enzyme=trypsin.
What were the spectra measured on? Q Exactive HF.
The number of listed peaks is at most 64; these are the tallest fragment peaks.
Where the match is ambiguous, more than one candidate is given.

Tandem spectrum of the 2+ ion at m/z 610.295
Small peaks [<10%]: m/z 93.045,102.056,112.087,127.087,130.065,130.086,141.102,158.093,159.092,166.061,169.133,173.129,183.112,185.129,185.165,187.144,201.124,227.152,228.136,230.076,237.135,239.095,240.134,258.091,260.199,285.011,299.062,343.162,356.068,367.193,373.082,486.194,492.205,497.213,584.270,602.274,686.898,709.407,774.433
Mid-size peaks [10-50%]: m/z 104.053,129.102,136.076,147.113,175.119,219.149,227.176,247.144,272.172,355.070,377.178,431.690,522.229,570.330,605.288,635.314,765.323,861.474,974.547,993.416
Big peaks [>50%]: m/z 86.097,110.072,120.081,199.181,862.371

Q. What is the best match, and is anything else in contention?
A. LIMPC[Carbamidomethyl]LDSDR - 0.99

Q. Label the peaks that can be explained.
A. [(86.097, "imm(L/I)"), (104.053, "imm(M)"), (112.087, "imm(R-NH3)"), (158.093, "y1-NH3"), (175.119, "y1"), (199.181, "a2"), (227.176, "b2"), (258.091, "internal PC[Carbamidomethyl]"), (377.178, "y3"), (431.690, "y7²⁺"), (492.205, "y4"), (497.213, "y8²⁺"), (605.288, "y5"), (765.323, "y6"), (862.371, "y7"), (993.416, "y8")]

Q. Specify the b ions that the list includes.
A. b2.

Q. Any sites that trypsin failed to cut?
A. Count: 0.

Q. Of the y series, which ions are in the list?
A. y1, y3, y4, y5, y6, y7 and y8.

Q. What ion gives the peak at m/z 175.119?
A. That peak, m/z 175.119, is y1: the last residue (R), charge 1+.